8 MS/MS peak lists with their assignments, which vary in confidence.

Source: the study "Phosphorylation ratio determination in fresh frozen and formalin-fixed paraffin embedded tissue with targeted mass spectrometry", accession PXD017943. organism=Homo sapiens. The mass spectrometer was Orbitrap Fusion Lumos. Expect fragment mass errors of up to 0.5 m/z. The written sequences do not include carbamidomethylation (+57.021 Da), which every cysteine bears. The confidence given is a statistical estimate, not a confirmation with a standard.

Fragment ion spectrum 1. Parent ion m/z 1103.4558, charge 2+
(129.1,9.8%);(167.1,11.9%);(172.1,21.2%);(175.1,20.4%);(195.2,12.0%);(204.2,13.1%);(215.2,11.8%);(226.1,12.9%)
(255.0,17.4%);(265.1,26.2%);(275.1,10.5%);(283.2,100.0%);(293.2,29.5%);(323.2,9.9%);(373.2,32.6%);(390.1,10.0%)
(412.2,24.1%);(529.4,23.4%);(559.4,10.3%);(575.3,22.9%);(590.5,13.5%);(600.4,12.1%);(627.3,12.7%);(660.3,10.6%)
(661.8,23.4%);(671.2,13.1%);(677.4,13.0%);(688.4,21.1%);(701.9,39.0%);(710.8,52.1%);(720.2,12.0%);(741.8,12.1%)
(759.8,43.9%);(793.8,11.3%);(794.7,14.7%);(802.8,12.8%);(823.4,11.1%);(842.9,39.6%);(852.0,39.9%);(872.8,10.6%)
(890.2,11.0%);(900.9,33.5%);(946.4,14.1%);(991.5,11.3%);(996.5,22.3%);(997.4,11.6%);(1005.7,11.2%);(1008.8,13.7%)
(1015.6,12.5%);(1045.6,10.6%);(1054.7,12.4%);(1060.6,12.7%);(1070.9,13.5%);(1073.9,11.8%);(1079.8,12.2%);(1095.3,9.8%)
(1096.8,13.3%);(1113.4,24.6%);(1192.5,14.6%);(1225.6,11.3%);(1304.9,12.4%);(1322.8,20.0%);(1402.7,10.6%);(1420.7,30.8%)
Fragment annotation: y1 = 175.1, y3 = 373.2, y5 = 627.3, y13++ = 759.8, y16++ = 900.9, b2 = 293.2, b6 = 688.4, y5-H3PO4 = 529.4, y9-H3PO4 = 946.4, y10-H3PO4 = 1113.4, y13-H3PO4 = 1420.7, y13-H3PO4++ = 710.8, y16-H3PO4++ = 852.0, b2-H2O = 275.1, b6-NH3 = 671.2, b11-H3PO4 = 1192.5, a2 = 265.1, a6 = 660.3, precursor-H3PO4++ = 1054.7
Top hit: EYIPGQPPLS[+79.9663]QSSDSS[+79.9663]PTR (0.30); else EYIPGQPPLSQS[+79.9663]SDSS[+79.9663]PTR (0.30); else EYIPGQPPLSQSS[+79.9663]DSS[+79.9663]PTR (0.20); else EYIPGQPPLS[+79.9663]QSSDS[+79.9663]SPTR (0.05); else another sequence or form (0.15)

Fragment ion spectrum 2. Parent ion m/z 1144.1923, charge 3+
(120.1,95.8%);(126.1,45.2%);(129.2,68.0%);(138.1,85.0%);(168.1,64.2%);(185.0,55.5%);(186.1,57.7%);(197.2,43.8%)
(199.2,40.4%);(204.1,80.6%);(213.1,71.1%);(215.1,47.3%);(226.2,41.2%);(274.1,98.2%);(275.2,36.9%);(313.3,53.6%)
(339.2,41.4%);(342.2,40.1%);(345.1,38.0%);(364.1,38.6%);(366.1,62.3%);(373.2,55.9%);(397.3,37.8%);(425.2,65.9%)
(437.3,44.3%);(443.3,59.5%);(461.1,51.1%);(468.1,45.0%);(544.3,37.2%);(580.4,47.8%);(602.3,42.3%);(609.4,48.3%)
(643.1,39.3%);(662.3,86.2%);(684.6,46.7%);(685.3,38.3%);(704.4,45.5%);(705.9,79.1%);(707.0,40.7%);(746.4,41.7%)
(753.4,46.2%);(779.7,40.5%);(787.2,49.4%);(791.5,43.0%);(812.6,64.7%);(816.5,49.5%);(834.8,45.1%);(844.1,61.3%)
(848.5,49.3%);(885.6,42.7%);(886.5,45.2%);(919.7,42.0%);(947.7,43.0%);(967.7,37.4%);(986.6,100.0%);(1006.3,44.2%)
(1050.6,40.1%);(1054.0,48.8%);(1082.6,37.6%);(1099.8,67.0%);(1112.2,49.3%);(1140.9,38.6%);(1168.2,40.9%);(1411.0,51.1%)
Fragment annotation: no assignments
Top hit: unidentified

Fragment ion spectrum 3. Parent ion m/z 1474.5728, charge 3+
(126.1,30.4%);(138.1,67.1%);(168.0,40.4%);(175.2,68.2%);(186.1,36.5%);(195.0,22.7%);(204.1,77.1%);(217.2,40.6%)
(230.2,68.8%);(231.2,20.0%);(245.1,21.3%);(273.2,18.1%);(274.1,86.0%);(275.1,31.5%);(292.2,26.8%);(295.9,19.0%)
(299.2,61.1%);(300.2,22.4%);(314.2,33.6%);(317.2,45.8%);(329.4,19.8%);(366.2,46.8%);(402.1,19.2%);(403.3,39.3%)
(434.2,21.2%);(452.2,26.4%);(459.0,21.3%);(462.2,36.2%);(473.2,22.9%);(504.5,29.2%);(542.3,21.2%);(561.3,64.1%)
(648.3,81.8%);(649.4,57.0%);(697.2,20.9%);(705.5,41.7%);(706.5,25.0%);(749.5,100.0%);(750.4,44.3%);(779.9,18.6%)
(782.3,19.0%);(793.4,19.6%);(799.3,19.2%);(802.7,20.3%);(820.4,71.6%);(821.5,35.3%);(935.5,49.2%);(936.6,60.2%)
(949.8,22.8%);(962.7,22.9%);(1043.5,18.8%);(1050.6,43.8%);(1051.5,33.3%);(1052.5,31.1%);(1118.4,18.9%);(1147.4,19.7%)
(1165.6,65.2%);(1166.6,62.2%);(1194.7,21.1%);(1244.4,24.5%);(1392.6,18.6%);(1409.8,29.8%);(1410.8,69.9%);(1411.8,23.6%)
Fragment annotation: no assignments
Top hit: unknown

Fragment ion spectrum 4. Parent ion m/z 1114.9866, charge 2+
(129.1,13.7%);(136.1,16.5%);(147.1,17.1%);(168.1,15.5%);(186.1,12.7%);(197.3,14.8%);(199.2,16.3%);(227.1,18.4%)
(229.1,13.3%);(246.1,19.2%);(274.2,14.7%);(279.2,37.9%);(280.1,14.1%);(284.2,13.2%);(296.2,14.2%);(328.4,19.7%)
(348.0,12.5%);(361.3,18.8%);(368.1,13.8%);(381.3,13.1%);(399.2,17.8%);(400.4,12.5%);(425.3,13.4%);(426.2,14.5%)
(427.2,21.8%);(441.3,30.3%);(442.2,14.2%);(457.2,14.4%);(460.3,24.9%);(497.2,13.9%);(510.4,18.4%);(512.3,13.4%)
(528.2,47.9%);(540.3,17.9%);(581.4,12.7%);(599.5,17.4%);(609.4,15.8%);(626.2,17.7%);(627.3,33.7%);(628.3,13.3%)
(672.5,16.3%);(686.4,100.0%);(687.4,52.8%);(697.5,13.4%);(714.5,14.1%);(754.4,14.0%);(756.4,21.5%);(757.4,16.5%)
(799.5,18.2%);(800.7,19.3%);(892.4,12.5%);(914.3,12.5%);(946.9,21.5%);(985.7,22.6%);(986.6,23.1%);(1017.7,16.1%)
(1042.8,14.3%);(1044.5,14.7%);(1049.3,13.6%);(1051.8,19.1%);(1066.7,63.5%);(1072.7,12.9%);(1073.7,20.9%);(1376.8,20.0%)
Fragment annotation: y1 = 147.1, y2 = 246.1, y3 = 361.3, y4 = 460.3, y6 = 686.4, y7 = 799.5, b3 = 368.1, b4 = 497.2, b5 = 626.2, y1-H2O = 129.1, b4-H3PO4 = 399.2, b5-H3PO4 = 528.2, b6-H3PO4 = 627.3, b7-H3PO4 = 756.4, b6-H3PO4 isotope = 628.3, y6 isotope = 687.4
Top hit: S[+79.9663]LSEEVESSESGELPEVDVK (0.70); else SLS[+79.9663]EEVESSESGELPEVDVK (0.25)

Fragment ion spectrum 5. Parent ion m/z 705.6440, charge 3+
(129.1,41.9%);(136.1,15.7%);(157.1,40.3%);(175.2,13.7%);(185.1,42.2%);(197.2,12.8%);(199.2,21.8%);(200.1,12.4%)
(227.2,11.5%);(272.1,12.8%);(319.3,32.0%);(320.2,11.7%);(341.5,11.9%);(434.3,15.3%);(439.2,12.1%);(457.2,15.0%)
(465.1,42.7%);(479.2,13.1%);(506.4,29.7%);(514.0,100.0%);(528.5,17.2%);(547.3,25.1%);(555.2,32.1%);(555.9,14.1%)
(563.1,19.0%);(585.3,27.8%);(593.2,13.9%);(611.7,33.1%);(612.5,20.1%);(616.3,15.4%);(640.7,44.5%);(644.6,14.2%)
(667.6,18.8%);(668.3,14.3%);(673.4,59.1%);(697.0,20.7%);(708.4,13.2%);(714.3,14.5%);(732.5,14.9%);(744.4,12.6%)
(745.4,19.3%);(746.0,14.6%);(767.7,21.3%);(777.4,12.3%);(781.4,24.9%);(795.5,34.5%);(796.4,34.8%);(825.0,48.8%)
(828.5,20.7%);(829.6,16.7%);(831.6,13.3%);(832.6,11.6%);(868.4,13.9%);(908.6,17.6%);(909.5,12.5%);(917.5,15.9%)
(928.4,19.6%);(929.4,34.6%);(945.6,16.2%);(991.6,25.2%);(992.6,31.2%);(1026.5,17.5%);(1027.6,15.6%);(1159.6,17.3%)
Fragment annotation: y1 = 175.2, y3 = 319.3, y4 = 434.3, y5 = 547.3, y6 = 714.3, y8 = 929.4, y9 = 1026.5, y9++ = 514.0, b2 = 185.1, b3 = 272.1, b6 = 457.2, b8 = 585.3, b10 = 795.5, b11 = 908.6, y6-H3PO4 = 616.3, y7-H3PO4 = 744.4, y9-H3PO4 = 928.4, y10-H3PO4++ = 555.2, y14-H3PO4++ = 745.4, b6-H2O = 439.2, b10-H2O = 777.4, a2 = 157.1, precursor-H3PO4+++ = 673.4, b11 isotope = 909.5
Top hit: SPSGGAAGPLLT[+79.9663]PSQS[+79.9663]LDGSR (0.98)

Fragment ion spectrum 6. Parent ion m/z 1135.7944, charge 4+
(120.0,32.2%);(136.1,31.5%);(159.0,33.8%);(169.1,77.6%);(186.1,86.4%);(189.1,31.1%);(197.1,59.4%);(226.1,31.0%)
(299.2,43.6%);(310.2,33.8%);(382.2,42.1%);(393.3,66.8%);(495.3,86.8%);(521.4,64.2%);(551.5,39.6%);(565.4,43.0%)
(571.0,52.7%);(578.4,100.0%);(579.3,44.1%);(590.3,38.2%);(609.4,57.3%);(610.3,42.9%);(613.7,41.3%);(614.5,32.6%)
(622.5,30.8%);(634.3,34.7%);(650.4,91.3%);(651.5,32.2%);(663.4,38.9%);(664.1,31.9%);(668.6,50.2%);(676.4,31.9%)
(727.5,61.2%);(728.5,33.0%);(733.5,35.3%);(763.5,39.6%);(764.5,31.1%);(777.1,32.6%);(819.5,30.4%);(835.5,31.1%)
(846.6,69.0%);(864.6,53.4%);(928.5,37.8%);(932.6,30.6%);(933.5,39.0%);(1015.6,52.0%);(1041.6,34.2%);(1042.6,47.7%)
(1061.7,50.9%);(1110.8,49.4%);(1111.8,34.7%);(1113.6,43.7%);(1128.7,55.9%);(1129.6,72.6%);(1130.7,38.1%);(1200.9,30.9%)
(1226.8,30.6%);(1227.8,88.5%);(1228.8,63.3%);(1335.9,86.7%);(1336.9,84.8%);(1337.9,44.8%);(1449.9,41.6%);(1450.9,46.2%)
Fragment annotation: no assignments
Top hit: no peptide assigned

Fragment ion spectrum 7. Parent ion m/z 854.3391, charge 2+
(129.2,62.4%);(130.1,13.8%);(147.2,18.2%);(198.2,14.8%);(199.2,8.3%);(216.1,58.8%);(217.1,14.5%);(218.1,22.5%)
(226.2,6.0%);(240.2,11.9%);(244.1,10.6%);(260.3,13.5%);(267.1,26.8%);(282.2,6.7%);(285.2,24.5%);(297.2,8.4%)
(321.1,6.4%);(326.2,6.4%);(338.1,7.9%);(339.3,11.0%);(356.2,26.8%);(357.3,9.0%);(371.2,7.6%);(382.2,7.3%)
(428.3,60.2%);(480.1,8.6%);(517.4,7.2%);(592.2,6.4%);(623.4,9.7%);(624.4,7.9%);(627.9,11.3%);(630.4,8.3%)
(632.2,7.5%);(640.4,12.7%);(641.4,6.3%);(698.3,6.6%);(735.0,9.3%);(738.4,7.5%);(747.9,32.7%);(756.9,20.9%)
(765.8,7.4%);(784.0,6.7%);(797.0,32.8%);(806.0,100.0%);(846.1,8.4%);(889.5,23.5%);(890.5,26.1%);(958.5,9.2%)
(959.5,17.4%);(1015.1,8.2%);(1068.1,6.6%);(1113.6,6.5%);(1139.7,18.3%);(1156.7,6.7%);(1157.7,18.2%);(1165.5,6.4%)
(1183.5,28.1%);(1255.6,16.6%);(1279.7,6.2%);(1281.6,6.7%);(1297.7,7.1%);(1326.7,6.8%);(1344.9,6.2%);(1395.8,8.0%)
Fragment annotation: y1 = 147.2, y2 = 260.3, y4 = 517.4, y7 = 889.5, y9 = 1157.7, y10++ = 627.9, b2 = 216.1, y1-H2O = 129.2, y3-H2O = 371.2, y8-H3PO4 = 958.5, y10-H3PO4 = 1156.7, b2-H2O = 198.2, b3-H3PO4 = 285.2, b4-H3PO4 = 356.2, b4-H3PO4 isotope = 357.3
Top hit: SKS[+79.9663]APTS[+79.9663]PCDQEIK (0.75); else SKS[+79.9663]APT[+79.9663]SPCDQEIK (0.10); else SKSAPT[+79.9663]S[+79.9663]PCDQEIK (0.10)

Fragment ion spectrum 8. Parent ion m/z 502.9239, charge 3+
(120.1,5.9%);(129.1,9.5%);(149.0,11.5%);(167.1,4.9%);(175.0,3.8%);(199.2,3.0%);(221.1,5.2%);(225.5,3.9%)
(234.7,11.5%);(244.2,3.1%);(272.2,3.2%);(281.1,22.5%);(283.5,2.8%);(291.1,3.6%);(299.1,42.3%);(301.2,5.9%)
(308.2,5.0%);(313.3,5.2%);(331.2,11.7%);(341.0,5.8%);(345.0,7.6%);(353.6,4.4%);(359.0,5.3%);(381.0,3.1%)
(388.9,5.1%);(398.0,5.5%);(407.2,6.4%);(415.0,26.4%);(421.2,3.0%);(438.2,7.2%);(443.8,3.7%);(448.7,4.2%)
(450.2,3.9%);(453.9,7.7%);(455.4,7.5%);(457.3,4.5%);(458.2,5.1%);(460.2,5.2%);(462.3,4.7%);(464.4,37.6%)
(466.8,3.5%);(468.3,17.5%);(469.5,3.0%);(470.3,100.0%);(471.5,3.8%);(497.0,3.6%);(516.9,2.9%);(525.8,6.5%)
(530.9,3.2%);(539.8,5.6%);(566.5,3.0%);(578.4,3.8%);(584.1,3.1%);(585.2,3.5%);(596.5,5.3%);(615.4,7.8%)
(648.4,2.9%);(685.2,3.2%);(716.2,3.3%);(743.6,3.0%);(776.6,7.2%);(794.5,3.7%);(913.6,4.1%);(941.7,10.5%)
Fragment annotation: y1 = 175.0, b5 = 596.5, b5++ = 299.1, b7 = 794.5, b8 = 941.7, y2-H3PO4 = 244.2, y3-H3PO4 = 331.2, y4-H3PO4 = 468.3, y4-H3PO4++ = 234.7, y5-H3PO4 = 615.4, y11-H3PO4++ = 648.4, b5-H2O = 578.4, precursor-H3PO4+++ = 470.3, immonium F = 120.1
Top hit: LKRPTPTFHSS[+79.9663]R (0.70); else LKRPTPTFHS[+79.9663]SR (0.25)